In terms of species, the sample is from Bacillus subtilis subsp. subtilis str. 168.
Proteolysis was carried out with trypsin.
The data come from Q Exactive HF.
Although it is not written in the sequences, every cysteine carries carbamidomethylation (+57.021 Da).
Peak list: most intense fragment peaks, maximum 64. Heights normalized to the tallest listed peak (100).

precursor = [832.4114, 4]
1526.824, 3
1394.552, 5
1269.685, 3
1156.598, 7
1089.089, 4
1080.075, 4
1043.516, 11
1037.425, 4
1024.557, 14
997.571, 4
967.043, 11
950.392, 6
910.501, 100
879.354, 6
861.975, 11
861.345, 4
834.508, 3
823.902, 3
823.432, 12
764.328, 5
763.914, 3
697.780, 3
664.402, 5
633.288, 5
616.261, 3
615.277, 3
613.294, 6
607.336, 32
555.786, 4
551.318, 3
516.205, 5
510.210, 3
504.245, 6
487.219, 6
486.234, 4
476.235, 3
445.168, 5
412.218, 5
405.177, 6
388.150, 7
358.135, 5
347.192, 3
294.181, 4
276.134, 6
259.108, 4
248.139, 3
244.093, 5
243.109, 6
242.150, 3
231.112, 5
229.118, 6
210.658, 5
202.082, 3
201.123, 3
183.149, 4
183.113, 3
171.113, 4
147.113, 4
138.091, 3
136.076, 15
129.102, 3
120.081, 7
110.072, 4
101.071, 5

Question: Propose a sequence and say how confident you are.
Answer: QFEVEMDASNQDLPPVGSLILGYPIHEAEK (99%)

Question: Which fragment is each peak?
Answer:
a1+	101.071
imm(H)	110.072
imm(F)	120.081
y1-H2O+	129.102
imm(Y)	136.076
y1+	147.113
LG internal	171.113
SL-H2O internal	183.113
SL internal	201.123
SN internal	202.082
EV internal	229.118
NQ internal	243.109
QD internal	244.093
a2+	248.139
b2-NH3+	259.108
b2+	276.134
PPV internal	294.181
y3+	347.192
NQD internal	358.135
b3-NH3+	388.150
b3+	405.177
y7++	412.218
SNQD internal	445.168
y4+	476.235
b4-H2O+	486.234
b4-NH3+	487.219
b4+	504.245
PPVGSL internal	551.318
y17+++	607.336
y5+	613.294
b5-H2O+	615.277
b5-NH3+	616.261
b5+	633.288
y14++	763.914
b6+	764.328
y7+	823.432
b7-H2O+	861.345
y16++	861.975
b7+	879.354
y17++	910.501
b8+	950.392
y18++	967.043
y19++	1024.557
b9+	1037.425
y9+	1043.516
y20-NH3++	1080.075
y10+	1156.598
y11+	1269.685
b12+	1394.552
y14+	1526.824

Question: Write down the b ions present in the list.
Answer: b2, b3, b4, b5, b6, b7, b8, b9 and b12.

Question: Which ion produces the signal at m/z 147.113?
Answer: m/z 147.113 represents y1+, namely the last residue (K), charge 1+.

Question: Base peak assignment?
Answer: mz=910.501; ion=y17++; description=the last 17 residues (PPVGSLILGYPIHEAEK), charge 2+

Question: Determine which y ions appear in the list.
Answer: y1, y3, y4, y5, y7, y9, y10, y11, y14, y16, y17, y18 and y19.